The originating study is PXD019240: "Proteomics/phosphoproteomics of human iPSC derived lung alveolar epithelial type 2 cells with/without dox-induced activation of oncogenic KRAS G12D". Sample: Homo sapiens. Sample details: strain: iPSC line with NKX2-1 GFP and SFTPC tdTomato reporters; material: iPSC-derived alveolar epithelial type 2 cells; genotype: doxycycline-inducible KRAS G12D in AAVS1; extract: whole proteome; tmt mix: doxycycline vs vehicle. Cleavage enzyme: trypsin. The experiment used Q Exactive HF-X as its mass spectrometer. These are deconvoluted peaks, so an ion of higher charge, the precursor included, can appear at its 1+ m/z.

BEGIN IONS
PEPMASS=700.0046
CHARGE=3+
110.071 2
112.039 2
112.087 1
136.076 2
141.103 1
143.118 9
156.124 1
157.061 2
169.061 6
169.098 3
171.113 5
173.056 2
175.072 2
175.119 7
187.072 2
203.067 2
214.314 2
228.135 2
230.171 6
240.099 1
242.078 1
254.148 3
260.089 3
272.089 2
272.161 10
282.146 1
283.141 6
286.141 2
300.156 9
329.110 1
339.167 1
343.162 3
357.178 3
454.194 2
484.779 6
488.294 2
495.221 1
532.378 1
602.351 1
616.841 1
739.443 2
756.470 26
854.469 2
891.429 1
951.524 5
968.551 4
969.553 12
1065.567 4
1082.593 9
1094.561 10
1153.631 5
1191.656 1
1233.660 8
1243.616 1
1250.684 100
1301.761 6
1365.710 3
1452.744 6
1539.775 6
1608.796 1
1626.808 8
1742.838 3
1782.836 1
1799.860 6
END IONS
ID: [Acetyl]-SGLGDSSSDPANPDSHK[TMT6plex]R, 99%
Modifications: acetylation on the N-terminus and a TMT 6/10/11-plex tag on K17 | Chemical formula: C82[13C]4H137N26[15N]O34 | Calculated mass: 2096.9926 Da | Backbone bonds with an ion: 14 of 17 | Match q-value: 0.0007 | Protein match: Nuclear receptor coactivator 1 (NCOA1, Q15788) | Location: 2-19 | Precursor neutral mass: 2096.992 Da
Assigned peaks:
110.071	H immonium
112.087	R-NH3 immonium
141.103	PA-CO internal
143.118	GL-CO internal
157.061	SS-H2O internal
169.061	b2-H2O
169.098	PA internal
171.113	GL internal
173.056	GD internal
175.072	SS internal
175.119	y1
187.072	b2
203.067	DS internal
228.135	GLG internal
230.171	intact tag
242.078	GDS-H2O internal
260.089	GDS internal
272.161	a3
282.146	b3-H2O
283.141	PAN internal
286.141	LGD internal
300.156	b3
339.167	b4-H2O
343.162	GLGD internal
357.178	b4
454.194	b5-H2O
484.779	y6^2
495.221	PANPD internal
532.378	y2
616.841	y9-H2O^2
739.443	y4-NH3
756.470	y4
854.469	y5-NH3
951.524	y6-NH3
968.551	y6
1065.567	y7-NH3
1082.593	y7
1153.631	y8
1233.660	y9-NH3
1250.684	y9
1365.710	y10
1452.744	y11
1539.775	y12
1608.796	y13-H2O
1626.808	y13